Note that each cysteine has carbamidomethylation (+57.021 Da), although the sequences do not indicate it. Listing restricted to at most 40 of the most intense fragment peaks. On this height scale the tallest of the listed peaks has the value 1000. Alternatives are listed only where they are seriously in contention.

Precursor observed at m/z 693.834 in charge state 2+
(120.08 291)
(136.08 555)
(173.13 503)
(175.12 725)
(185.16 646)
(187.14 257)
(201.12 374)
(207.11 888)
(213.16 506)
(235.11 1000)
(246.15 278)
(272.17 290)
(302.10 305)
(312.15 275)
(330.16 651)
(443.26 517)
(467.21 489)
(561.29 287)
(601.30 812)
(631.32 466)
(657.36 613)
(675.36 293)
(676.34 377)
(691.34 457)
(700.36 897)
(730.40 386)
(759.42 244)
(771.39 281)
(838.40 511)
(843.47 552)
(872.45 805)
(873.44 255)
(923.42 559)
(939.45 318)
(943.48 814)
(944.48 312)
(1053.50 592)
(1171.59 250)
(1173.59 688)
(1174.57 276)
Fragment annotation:
* 120.08 = immonium F
* 175.12 = y(1)
* 207.11 = a(2)
* 235.11 = b(2)
* 246.15 = y(2)
* 691.34 = y(6)
* 838.40 = y(7)
* 939.45 = y(8)
* 1053.50 = y(9)
Top candidate: SFVNTFTTDQAR (confidence 0.99)
Elemental formula: C60H91N17O21
Share of listed intensity explained: 26%
Precursor neutral mass: 1385.653 Da
Peptide ends: one end was not made by the enzyme

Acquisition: The proteins had been digested by trypsin. For these spectra the fragmentation method was HCD.